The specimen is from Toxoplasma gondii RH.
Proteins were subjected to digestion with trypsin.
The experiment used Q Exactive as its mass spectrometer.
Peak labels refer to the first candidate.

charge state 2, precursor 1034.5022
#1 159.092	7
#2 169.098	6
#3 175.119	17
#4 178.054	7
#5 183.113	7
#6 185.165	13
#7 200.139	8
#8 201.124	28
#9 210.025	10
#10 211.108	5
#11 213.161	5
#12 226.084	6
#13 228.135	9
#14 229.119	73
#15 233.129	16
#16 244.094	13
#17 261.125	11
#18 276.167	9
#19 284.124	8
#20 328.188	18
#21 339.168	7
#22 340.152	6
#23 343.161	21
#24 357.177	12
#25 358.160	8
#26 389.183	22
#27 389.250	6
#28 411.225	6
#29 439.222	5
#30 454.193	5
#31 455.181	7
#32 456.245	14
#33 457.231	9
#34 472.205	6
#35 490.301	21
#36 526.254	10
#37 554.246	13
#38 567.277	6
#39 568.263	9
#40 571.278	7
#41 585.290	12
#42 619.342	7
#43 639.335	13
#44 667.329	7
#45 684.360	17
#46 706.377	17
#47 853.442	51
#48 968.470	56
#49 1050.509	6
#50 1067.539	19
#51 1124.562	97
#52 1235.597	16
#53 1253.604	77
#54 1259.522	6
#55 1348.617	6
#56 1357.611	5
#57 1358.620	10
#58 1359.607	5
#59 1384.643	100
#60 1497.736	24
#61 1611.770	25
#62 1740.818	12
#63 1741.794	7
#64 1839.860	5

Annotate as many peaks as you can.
{"175.119": "y1 +R", "276.167": "y2 +T", "389.250": "y3 +L", "490.301": "y4 +T", "619.342": "y5 +E", "706.377": "y6 +S", "853.442": "y7 +F", "968.470": "y8 +D", "1067.539": "y9 +V", "1124.562": "y10 +G", "1253.604": "y11 +E", "1384.643": "y12 +M", "1497.736": "y13 +L", "1611.770": "y14 +N", "1740.818": "y15 +E", "229.119": "b2 +VE", "328.188": "b3 +V", "457.231": "b4 +E", "571.278": "b5 +N", "684.360": "b6 +L", "1050.509": "y9-NH3", "1235.597": "y11-H2O", "211.108": "b2-H2O", "439.222": "b4-H2O", "554.246": "b5-NH3", "667.329": "b6-NH3", "201.124": "a2", "200.139": "internal NL-CO", "226.084": "internal EN-H2O", "228.135": "internal NL", "244.094": "internal EN", "339.168": "internal ENL-H2O", "340.152": "internal EVE-H2O", "343.161": "internal VEN", "357.177": "internal ENL", "358.160": "internal EVE", "456.245": "internal VENL", "472.205": "internal EVEN"}

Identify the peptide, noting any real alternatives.
VEVENLMEGVDFSETLTR (confident)

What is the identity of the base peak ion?
m/z 1384.643 is due to y12, that is, the last 12 residues (MEGVDFSETLTR), charge 1+.